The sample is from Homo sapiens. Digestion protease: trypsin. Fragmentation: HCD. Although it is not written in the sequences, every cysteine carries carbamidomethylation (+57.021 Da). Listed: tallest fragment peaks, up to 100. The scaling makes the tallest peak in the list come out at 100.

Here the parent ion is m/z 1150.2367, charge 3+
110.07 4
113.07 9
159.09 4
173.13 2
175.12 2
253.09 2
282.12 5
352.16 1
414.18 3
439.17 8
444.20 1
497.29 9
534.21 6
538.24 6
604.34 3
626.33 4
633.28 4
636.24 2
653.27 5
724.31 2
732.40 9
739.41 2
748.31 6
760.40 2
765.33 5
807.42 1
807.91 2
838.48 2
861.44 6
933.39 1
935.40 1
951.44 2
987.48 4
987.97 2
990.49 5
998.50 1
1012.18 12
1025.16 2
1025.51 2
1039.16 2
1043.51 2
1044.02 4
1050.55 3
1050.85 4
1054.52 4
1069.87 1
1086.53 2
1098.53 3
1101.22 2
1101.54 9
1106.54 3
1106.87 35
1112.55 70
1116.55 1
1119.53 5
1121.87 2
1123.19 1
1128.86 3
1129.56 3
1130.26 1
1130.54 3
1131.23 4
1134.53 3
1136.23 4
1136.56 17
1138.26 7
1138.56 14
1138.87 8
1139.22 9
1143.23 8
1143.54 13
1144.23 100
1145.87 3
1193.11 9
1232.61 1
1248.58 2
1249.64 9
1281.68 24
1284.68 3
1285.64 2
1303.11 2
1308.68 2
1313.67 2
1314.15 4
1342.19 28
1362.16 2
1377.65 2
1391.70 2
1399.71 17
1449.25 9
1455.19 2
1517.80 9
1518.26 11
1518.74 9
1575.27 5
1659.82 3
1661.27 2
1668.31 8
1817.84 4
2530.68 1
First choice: (ac)-AWDHVDGQILGQLRPLTEEEEEEGAGATLSR (prob. 90%)
PTMs: acetylation on the N-terminus; Monoisotopic mass: 3447.6543 Da; Error: +9.9 ppm; Matched intensity: 58%; Backbone bonds with an ion: 20 of 30; Protein's organism: Homo sapiens; Order taken from the database: G11-Q12, P15-E19, G24-A25, G26-S30
Annotated peaks:
110.07  imm. H
159.09  imm. W
175.12  y1+
253.09  internal-DH
282.12  b2-H2O+
352.16  internal-DHV
439.17  internal-WDH
534.21  b4-H2O+
538.24  internal-WDHV
604.34  y6+
633.28  b5-H2O+
732.40  y8+
748.31  b6-H2O+
807.42  b14-H2O++
807.91  b14-NH3++
861.44  y9+
933.39  b8-H2O+
987.48  y18++
990.49  y10+
1012.18  y28+++
1044.02  y19++
1101.54  y11-H2O+
1112.55  y30+++
1119.53  y11+
1136.56  y21++
1144.23  prec-H2O+++
1193.11  y22++
1248.58  y12+
1249.64  y23++
1313.67  y24++
1342.19  y25++
1399.71  y26++
1449.25  y27++
1575.27  y29++
1659.82  y30-NH3++
1668.31  y30++
1817.84  y17+